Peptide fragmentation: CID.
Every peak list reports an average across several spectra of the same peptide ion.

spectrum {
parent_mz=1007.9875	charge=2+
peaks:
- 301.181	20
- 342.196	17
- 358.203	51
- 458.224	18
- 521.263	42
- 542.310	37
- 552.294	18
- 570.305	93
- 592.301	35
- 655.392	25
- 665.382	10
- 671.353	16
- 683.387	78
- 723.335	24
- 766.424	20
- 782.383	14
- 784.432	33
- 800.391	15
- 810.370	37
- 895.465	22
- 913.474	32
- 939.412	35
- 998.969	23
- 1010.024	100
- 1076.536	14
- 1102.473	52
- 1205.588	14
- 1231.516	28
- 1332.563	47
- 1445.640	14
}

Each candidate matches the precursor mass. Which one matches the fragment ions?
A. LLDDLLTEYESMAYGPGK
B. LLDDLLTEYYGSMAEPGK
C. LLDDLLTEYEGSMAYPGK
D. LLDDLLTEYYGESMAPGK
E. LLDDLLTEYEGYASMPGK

Best fit: A
b and y ions that find a matching peak: 17 for A, 13 for B, 15 for C, 13 for D and 15 for E.

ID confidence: 99%
Explained peaks:
301.181: y3+
358.203: y4+
521.263: y5+
592.301: y6+
723.335: y7+
810.370: y8+
939.412: y9+
1102.473: y10+
1231.516: y11+
1332.563: y12+
1445.640: y13+
342.196: b3+
570.305: b5+
683.387: b6+
784.432: b7+
913.474: b8+
1076.536: b9+
552.294: b5-H2O+
665.382: b6-H2O+
766.424: b7-H2O+
895.465: b8-H2O+
542.310: a5+
655.392: a6+
998.969: p-H2O++